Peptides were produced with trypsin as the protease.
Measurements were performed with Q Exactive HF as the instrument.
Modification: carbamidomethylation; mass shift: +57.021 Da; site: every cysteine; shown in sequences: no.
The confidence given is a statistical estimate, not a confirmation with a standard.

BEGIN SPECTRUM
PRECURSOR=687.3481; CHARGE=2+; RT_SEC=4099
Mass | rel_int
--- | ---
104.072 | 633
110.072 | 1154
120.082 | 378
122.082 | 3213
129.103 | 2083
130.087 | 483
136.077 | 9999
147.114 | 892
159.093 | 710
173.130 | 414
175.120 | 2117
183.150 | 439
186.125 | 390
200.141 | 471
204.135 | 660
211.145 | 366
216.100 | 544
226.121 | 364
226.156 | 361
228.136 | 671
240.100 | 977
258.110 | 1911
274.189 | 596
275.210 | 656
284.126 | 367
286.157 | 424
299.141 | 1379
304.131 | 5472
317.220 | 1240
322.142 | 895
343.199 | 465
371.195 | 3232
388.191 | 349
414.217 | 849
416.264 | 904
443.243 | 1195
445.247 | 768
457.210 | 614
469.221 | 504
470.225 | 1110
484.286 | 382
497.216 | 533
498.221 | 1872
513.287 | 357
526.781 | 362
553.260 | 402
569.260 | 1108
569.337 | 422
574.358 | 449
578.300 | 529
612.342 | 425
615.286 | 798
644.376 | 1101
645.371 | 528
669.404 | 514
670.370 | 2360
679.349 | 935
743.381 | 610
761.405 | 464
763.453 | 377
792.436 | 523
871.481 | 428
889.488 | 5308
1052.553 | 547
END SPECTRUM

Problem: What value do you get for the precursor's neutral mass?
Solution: By the relation M = (m/z − 1.00728) × 2, M is 1372.682 Da.

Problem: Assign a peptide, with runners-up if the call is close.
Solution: GTYYPLTGMDKK - 99%

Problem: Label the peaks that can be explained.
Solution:
- y1+ +K, 147.114
- y2+ +K, 275.210
- y5+ +GMD, 578.300
- y6+ +T, 679.349
- y7+ +L, 792.436
- y8+ +P, 889.488
- y8++, 445.247
- y9+ +Y, 1052.553
- y9++, 526.781
- b3+ +GTY, 322.142
- y1-H2O+, 129.103
- y1-NH3+, 130.087
- y8-H2O+, 871.481
- b3-H2O+, 304.131
- int PLTGMD, 615.286
- imm Y, 136.077

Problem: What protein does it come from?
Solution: Arginine kinase (A0A4D5RY41, Ixodes scapularis), residues 165 to 176.